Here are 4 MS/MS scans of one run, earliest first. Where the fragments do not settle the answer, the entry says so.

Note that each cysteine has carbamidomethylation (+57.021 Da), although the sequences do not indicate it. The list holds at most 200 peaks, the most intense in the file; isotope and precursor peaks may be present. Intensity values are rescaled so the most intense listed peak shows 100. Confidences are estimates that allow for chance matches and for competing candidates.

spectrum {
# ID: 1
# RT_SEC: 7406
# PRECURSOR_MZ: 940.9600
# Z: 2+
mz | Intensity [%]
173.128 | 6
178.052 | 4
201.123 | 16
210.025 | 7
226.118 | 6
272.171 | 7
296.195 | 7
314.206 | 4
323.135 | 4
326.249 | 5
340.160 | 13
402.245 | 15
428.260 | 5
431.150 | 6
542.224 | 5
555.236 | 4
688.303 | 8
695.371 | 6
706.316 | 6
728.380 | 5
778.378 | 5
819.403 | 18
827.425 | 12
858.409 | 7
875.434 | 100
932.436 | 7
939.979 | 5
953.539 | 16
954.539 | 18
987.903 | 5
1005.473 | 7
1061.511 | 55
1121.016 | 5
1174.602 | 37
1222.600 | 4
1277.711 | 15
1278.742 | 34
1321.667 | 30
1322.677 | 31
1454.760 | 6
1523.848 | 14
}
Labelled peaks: 402.245 y3, 431.150 b4, 542.224 b5-NH3, 688.303 b6-H2O, 706.316 b6, 778.378 y7, 819.403 b7, 858.409 y8-NH3, 875.434 y8, 1005.473 b8, 1061.511 y9, 1174.602 y10, 1321.667 y11, 1322.677 y11 M+1
Top hit: DSNNKFLWPGFGDNIR at M+1 (90%)
Modified residues: none
Calculated monoisotopic mass: 1878.9013 Da
Protein: Phosphoenolpyruvate carboxykinase [GTP] (pck-2, O02286)
Precursor neutral mass: 1879.905 Da (M+1 peak)
Order taken from the database: D1-N4, G10-D13, N14-R16

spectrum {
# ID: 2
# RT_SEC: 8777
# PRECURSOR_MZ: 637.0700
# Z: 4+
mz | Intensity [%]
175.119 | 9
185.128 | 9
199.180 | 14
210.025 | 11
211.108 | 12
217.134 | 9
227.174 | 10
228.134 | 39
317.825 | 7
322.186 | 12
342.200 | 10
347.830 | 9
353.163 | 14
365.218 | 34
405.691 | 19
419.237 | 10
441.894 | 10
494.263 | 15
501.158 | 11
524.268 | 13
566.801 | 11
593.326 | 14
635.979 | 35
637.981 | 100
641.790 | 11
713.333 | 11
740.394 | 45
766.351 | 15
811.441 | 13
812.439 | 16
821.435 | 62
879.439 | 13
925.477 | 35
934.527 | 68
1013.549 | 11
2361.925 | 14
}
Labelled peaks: 211.108 b2-NH3, 228.134 b2, 365.218 y3, 494.263 y4, 566.801 b10²⁺, 593.326 y5, 740.394 y6, 811.441 y7, 812.439 y7 M+1, 925.477 y8
Top hit: VQKPISTFACMENINAFVEFAK at M+1 (75%); else VQKPISTFACMEN[+0.9840]INAFVEFAK (15%)
Protein: Calponin-homology (CH) domain-containing protein (cpn-3, O01542)
Precursor neutral mass: 2544.251 Da (M+1 peak)

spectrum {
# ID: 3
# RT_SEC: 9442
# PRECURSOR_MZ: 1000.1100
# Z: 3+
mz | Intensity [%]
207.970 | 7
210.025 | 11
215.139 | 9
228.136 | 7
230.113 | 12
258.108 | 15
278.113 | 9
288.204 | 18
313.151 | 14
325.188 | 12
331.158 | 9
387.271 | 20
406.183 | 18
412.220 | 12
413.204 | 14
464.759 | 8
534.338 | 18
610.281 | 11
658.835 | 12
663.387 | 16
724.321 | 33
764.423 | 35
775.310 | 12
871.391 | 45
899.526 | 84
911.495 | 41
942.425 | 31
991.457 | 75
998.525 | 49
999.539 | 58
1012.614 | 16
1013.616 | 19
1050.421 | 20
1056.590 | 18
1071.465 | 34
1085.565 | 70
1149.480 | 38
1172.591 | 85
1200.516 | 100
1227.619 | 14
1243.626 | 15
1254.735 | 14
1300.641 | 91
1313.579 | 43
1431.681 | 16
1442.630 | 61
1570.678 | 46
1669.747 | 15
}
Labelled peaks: 288.204 y2, 387.271 y3, 534.338 y4, 663.387 y5, 764.423 y6, 775.310 b7-NH3, 911.495 y7, 1050.421 b9, 1085.565 y9, 1149.480 b10, 1172.591 y10, 1243.626 y11, 1300.641 y12, 1431.681 y13, 1442.630 y27²⁺
Top hit: IAACFDNEEVGSDSAMGASSSFTEFVLR at M+1 (98%)
Modified residues: only the fixed ones
Calculated monoisotopic mass: 2996.3168 Da
Protein: Aspartyl aminopeptidase (dnpp-1, Q19087)
Precursor neutral mass: 2997.308 Da (M+1 peak)
Order taken from the database: A2-E9, G11-A15, L27-R28

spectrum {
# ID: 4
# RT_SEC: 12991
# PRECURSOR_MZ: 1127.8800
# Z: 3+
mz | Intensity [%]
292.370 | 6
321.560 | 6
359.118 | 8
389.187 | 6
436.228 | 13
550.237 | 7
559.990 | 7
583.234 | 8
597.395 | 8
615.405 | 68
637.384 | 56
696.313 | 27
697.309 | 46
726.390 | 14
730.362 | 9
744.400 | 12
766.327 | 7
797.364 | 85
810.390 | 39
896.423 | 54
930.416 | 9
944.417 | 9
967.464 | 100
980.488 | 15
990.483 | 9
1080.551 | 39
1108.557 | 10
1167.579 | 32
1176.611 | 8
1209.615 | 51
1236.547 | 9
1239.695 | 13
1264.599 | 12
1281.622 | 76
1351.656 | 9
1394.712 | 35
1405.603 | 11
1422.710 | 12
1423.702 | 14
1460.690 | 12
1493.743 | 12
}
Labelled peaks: 359.118 int DDQ, 389.187 b3, 436.228 y3, 696.313 y5, 726.390 b6-H2O, 744.400 b6, 797.364 y6, 896.423 y7, 944.417 b16²⁺, 967.464 y8, 1080.551 y9, 1167.579 y10, 1264.599 y11-NH3, 1281.622 y11, 1394.712 y12, 1423.702 y25-NH3²⁺
Top hit: EKMELIDLEDDQIDAEVLNSLAVTMENFR at M+1 (85%); else something else (15%)
Modified residues: none
Calculated monoisotopic mass: 3379.6163 Da
Protein: Transitional endoplasmic reticulum ATPase homolog 1 (cdc-48.1, P54811)
Precursor neutral mass: 3380.618 Da (M+1 peak)
Order taken from the database: E1-M3, E4-I6, D7-E16, M25-E26, N27-R29

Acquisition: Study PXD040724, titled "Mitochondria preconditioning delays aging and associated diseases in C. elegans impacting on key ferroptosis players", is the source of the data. Species of origin: Caenorhabditis elegans. Experimental condition: material: whole worms; extract: tryptic digest of worm lysate. Digest: trypsin. Analysis was carried out on Q Exactive.